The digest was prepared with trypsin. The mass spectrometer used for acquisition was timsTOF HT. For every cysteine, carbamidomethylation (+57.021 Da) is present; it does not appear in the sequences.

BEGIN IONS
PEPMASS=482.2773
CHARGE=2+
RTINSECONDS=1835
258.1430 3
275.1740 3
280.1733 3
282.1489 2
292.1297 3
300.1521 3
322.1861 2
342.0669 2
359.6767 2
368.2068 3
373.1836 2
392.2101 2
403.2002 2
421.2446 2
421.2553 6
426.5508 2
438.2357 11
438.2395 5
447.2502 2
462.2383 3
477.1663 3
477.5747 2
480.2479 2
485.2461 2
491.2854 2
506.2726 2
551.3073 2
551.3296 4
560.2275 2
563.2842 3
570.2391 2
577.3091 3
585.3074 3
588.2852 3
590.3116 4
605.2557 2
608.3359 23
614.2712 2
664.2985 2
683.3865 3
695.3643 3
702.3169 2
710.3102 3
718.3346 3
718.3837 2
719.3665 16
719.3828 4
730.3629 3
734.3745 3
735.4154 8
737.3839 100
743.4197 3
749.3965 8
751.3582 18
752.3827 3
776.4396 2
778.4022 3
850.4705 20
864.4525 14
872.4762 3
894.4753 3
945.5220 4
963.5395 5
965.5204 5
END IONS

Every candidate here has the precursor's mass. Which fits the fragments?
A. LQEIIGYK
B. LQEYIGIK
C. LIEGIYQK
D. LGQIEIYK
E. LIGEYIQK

Answer: C
Matched b and y ions stand at 1 for A, 1 for B, 6 for C, 1 for D and 4 for E.

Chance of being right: 0.99
Ions assigned:
y2-NH3	258.1430
y2	275.1740
int YQ	292.1297
y3	438.2357
int GIYQ	462.2383
y4	551.3296
y5	608.3359
y6-H2O	719.3665
y6	737.3839
y7	850.4705